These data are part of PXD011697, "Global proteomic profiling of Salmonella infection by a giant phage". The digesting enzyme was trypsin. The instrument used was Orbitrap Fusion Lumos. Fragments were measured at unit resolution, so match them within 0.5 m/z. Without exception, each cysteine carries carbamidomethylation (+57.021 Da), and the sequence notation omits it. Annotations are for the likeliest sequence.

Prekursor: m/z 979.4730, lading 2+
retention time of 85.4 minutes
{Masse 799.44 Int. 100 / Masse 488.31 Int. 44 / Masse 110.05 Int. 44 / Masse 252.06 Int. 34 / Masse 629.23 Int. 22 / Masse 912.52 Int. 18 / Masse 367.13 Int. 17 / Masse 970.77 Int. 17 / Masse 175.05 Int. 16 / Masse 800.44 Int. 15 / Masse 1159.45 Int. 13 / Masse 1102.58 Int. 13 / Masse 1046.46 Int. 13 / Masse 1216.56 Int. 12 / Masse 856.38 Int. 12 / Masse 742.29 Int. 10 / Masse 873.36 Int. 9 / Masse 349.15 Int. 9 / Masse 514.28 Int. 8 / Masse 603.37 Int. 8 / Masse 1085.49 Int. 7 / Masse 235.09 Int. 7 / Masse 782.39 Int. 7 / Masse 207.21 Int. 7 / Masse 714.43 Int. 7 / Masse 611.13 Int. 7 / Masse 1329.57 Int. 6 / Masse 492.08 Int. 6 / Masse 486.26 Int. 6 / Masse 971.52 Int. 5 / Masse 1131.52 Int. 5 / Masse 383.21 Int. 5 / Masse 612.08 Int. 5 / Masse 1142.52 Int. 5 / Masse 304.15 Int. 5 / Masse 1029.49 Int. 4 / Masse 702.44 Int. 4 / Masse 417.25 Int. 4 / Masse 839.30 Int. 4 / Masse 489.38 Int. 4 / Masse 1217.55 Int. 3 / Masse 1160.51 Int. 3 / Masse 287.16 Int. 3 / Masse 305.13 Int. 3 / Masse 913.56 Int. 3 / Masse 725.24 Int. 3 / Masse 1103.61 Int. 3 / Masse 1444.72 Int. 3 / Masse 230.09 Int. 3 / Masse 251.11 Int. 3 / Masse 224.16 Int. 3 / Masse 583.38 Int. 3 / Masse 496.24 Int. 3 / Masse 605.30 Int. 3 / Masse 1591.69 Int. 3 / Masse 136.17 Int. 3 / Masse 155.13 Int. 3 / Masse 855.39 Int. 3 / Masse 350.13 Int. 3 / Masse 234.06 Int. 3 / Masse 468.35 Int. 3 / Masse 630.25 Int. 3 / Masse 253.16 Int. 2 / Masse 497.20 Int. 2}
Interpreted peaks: 799.44 [y7] | 488.31 [y4] | 252.06 [b2] | 629.23 [b5] | 912.52 [y8] | 367.13 [b3] | 970.77 [precursor-H2O++] | 175.05 [y1] | 800.44 [y7 isotope] | 1159.45 [b9] | 1102.58 [y9] | 1046.46 [b8] | 1216.56 [y10] | 856.38 [b7] | 742.29 [b6] | 349.15 [b3-H2O] | 514.28 [b4] | 603.37 [y5] | 1085.49 [y9-NH3] | 235.09 [b2-NH3] | 782.39 [y7-NH3] | 611.13 [b5-H2O] | 1329.57 [y11] | 486.26 [a4] | 1131.52 [a9] | 1142.52 [b9-NH3] | 304.15 [y2] | 1029.49 [b8-NH3] | 702.44 [y6] | 417.25 [y3] | 839.30 [b7-NH3] | 489.38 [y4 isotope] | 1217.55 [y10 isotope] | 1160.51 [b9 isotope] | 287.16 [y2-NH3] | 913.56 [y8 isotope] | 725.24 [b6-NH3] | 1103.61 [y9 isotope] | 1444.72 [y12] | 224.16 [a2] | 496.24 [b4-H2O] | 1591.69 [y13] | 234.06 [b2-H2O] | 630.25 [b5 isotope]
Suggested sequence: HNDFDLNW(+3.99)IPVDAIER
Confidence in the match: 90%
Alternatives: nothing close
Chemical formula: C87H128N24O28
Mass error: -0.8 ppm
Matched intensity: 80%
Bond coverage: 14 of 15
Measured neutral mass: 1956.931 Da
Stretches of unproven order: H1-N2